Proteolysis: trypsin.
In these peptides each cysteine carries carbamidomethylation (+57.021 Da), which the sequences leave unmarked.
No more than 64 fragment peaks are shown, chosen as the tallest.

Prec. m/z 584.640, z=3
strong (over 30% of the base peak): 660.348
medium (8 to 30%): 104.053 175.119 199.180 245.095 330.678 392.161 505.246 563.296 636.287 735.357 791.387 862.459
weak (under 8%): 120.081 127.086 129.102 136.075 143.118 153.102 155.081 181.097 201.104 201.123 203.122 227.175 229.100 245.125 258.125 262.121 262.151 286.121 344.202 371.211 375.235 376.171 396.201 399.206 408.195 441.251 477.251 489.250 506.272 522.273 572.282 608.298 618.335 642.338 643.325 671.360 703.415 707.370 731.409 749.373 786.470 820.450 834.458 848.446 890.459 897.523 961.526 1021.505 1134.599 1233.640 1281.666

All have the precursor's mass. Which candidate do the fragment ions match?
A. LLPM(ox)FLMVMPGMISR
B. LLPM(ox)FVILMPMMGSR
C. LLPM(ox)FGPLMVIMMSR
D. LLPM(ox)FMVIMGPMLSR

Option A. Matches (b and y ions) = 18 for A, 6 for B, 6 for C and 15 for D.

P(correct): 99%
Peak labels: 104.05 -> imm(M); 120.08 -> imm(F); 127.09 -> internal-PG-28; 155.08 -> internal-PG; 175.12 -> y_1; 199.18 -> a_2; 201.10 -> internal-MP-28; 201.12 -> internal-IS; 227.18 -> b_2; 229.10 -> internal-MP; 245.10 -> internal-PM(ox); 245.13 -> y_2-17; 262.15 -> y_2; 286.12 -> internal-MPG; 330.68 -> y_6^2+; 344.20 -> internal-LMV; 375.24 -> y_3; 392.16 -> internal-PM(ox)F; 396.20 -> y_7^2+; 399.21 -> internal-PGMI; 408.20 -> internal-M(ox)FL; 489.25 -> y_4-17; 505.25 -> internal-LPM(ox)F; 506.27 -> y_4; 563.30 -> y_5; 618.34 -> b_5; 636.29 -> internal-PM(ox)FLM; 642.34 -> y_6-18; 643.33 -> y_6-17; 660.35 -> y_6; 731.41 -> b_6; 735.36 -> internal-PM(ox)FLMV; 791.39 -> y_7; 834.46 -> a_7; 862.46 -> b_7; 890.46 -> y_8; 897.52 -> b_8-64; 961.53 -> b_8; 1021.51 -> y_9; 1134.60 -> y_10; 1281.67 -> y_11